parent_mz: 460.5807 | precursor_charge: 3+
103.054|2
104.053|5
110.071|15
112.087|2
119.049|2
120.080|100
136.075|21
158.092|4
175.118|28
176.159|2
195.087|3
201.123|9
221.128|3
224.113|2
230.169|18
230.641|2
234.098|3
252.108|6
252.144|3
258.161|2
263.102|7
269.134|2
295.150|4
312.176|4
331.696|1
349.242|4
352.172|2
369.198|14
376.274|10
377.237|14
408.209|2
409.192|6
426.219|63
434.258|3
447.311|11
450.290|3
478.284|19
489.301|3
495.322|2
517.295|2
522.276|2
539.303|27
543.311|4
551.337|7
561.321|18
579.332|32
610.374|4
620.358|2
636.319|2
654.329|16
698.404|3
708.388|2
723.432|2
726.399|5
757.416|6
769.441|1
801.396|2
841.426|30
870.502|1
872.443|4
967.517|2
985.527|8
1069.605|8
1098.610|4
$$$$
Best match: (+229.16)-FTTFDLGGHR (prob. 0.99)
Modifications: a TMT 6/10/11-plex tag on the N-terminus
Monoisotopic mass: 1378.7196 Da
Intensity explained: 77%
Bond coverage: 9 of 9
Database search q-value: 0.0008
Source protein: small monomeric GTPase (NEMVEDRAFT_v1g234402, A7RS05)
Location: 66-75
Organism: Nematostella vectensis
Neutral mass: 1378.720 Da
Peak annotations:
imm. F 120.08
y4 426.22
b3 579.33
b5 841.43
y1 175.12
y5 539.30
b2 478.28
cleaved tag 230.17
b3-H2O 561.32
y6 654.33
imm. H 110.07
y3 369.20
b1 377.24
int. FD 263.10
a3 551.34
y4-NH3 409.19
int. GGH 252.11
b4 726.40
y1-NH3 158.09
a1 349.24
y2 312.18
y2-NH3 295.15
int. GH 195.09
a2 450.29
a4 698.40
y5-NH3 522.28
y6-H2O 636.32
y4-H2O 408.21
y7 801.40
b4-H2O 708.39
imm. R-NH3 112.09
y3-NH3 352.17

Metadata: Sample organism: Nematostella vectensis. Sample details: material: decellularized mesoglea (extracellular matrix). The sample was digested using trypsin. The instrument used was Q Exactive.